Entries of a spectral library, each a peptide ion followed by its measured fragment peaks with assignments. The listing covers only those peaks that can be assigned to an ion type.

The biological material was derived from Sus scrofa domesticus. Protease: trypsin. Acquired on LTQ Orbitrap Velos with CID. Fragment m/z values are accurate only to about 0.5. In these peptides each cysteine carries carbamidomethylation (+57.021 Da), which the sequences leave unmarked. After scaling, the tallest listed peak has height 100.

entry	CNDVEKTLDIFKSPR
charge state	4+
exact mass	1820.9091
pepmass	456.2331
| mass | Rel. Int. | Annotation |
| ---: | ---: | ---: |
| 175.13 | 9.9 | y1 |
| 275.26 | 13.4 | b2 |
| 318.05 | 19.1 | y5^2+ |
| 359.38 | 50.6 | y3 |
| 373.19 | 11.6 | b3-NH3 |
| 374.50 | 58.5 | y6^2+ |
| 390.26 | 13.0 | b3 |
| 402.38 | 9.5 | y10^3+ |
| 487.42 | 45.9 | y4 |
| 516.89 | 16.2 | y13^3+ |
| 529.47 | 13.5 | b9-H2O^2+ |
| 538.73 | 100.0 | b9^2+ or y9^2+ |
| 554.70 | 34.4 | y14^3+ |
| 618.37 | 8.1 | b5 |
| 634.50 | 14.7 | y5 |
| 667.86 | 19.0 | y11^2+ |
| 1188.74 | 5.7 | b10 |
Match confidence: 99%

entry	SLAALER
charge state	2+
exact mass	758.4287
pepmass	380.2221
| mass | Rel. Int. | Annotation |
| ---: | ---: | ---: |
| 173.13 | 49.9 | a2 |
| 201.10 | 30.5 | b2 |
| 272.34 | 9.5 | b3 |
| 304.23 | 3.0 | y2 |
| 315.36 | 2.0 | a4 |
| 343.35 | 4.0 | b4 |
| 417.40 | 12.9 | y3 |
| 456.41 | 4.2 | b5 |
| 457.44 | 1.7 | b5 iso1 |
| 488.39 | 16.9 | y4 |
| 559.37 | 100.0 | y5 |
Match confidence: 99%

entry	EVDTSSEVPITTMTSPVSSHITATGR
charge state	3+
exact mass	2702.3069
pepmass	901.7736
| mass | Rel. Int. | Annotation |
| ---: | ---: | ---: |
| 333.37 | 5.5 | y3 |
| 404.30 | 2.8 | y4 |
| 427.20 | 3.4 | b4-H2O |
| 505.30 | 2.5 | y5 |
| 730.31 | 8.5 | b7-H2O |
| 748.42 | 8.0 | b7 |
| 755.53 | 12.3 | y7 |
| 824.32 | 9.1 | y16^2+ |
| 829.54 | 13.7 | b16-H2O^2+ or b8-H2O |
| 847.41 | 16.9 | b8 |
| 920.24 | 20.4 | y18-H2O^2+ |
| 929.28 | 100.0 | y18^2+ |
| 978.93 | 34.4 | y19^2+ |
| 1043.82 | 15.1 | b20^2+ |
| 1057.64 | 3.8 | b10 |
| 1086.88 | 34.3 | y21^2+ |
| 1107.62 | 5.4 | y11-H2O |
| 1125.69 | 13.0 | y11 |
| 1126.80 | 6.4 | y11 iso1 |
| 1130.11 | 6.2 | y22^2+ |
| 1181.09 | 10.9 | y23^2+ |
| 1238.49 | 15.2 | y24^2+ |
| 1313.77 | 5.8 | y13 |
| 1314.57 | 3.6 | y13 iso1 |
| 1444.92 | 2.5 | y14 |
Match confidence: 99%

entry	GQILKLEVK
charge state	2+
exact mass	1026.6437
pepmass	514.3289
| mass | Rel. Int. | Annotation |
| ---: | ---: | ---: |
| 186.08 | 76.0 | b2 |
| 228.27 | 16.1 | y2-H2O |
| 246.24 | 65.4 | y2 |
| 299.31 | 33.1 | b3 |
| 357.28 | 7.1 | y3-H2O |
| 375.29 | 12.1 | y3 |
| 421.91 | 38.1 | y7^2+ |
| 470.33 | 7.3 | y4-H2O |
| 488.35 | 32.2 | y4 |
| 489.31 | 7.2 | y4 iso1 |
| 616.39 | 75.9 | y5 |
| 617.33 | 20.7 | y5 iso1 |
| 636.41 | 7.5 | b6-NH3 |
| 653.46 | 8.4 | b6 |
| 711.47 | 5.6 | y6-H2O |
| 729.56 | 100.0 | y6 |
| 730.63 | 16.6 | y6 iso1 |
| 754.51 | 7.0 | a7 |
| 765.51 | 9.6 | b7-NH3 |
| 782.51 | 66.1 | b7 |
| 783.60 | 23.5 | b7 iso1 |
| 842.59 | 44.8 | y7 |
| 843.58 | 23.0 | y7 iso1 |
| 864.62 | 4.8 | b8-NH3 |
| 881.67 | 15.0 | b8 |
| 882.52 | 6.0 | b8 iso1 |
Match confidence: 99%

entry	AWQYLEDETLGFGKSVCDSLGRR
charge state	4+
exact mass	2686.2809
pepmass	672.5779
| mass | Rel. Int. | Annotation |
| ---: | ---: | ---: |
| 230.19 | 15.5 | a2 |
| 258.14 | 31.3 | b2 |
| 386.23 | 7.4 | b3 |
| 549.29 | 3.3 | b4 |
| 618.20 | 8.8 | y11^2+ |
| 714.19 | 38.1 | y19^3+ |
| 720.15 | 14.3 | y13^2+ |
| 768.34 | 100.0 | y20^3+ |
| 805.13 | 40.8 | y21-H2O^3+ or y21-NH3^3+ |
| 810.96 | 40.8 | y21^3+ or b14-H2O^2+ |
| 891.87 | 9.0 | y16^2+ |
| 906.53 | 2.5 | b7 |
| 949.33 | 11.6 | y17^2+ |
| 1013.56 | 4.8 | y18^2+ |
| 1151.56 | 2.3 | y20^2+ |
Match confidence: 99%

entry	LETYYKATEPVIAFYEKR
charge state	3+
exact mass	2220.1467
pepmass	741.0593
| mass | Rel. Int. | Annotation |
| ---: | ---: | ---: |
| 215.14 | 7.0 | a2 |
| 243.12 | 13.3 | b2 |
| 303.32 | 32.8 | y2 |
| 407.31 | 9.8 | y6^2+ |
| 432.25 | 12.0 | y3 |
| 463.86 | 19.9 | y7^2+ |
| 507.31 | 8.4 | b4 |
| 513.36 | 15.4 | y8^2+ |
| 595.37 | 45.2 | y4 |
| 596.51 | 15.1 | y4 iso1 |
| 642.36 | 8.9 | a5 |
| 648.62 | 13.7 | b11^2+ |
| 712.78 | 23.0 | y12^2+ |
| 776.59 | 17.0 | y13^2+ |
| 798.60 | 10.7 | b6 |
| 813.51 | 100.0 | y6 |
| 814.56 | 32.8 | y6 iso1 |
| 858.02 | 33.2 | y14^2+ |
| 869.55 | 10.7 | b7 |
| 926.57 | 79.6 | y7 |
| 927.65 | 30.8 | y7 iso1 |
| 939.66 | 11.8 | y15^2+ |
| 990.36 | 38.7 | y16^2+ |
| 1054.84 | 19.7 | y17^2+ |
| 1081.62 | 8.8 | b9-H2O |
| 1082.63 | 7.2 | b9-H2O iso1 |
| 1122.81 | 15.4 | y9 |
| 1196.61 | 11.8 | b10 |
| 1197.69 | 7.8 | b10 iso1 |
| 1295.66 | 17.6 | b11 |
| 1296.80 | 7.0 | b11 iso1 |
Match confidence: 99%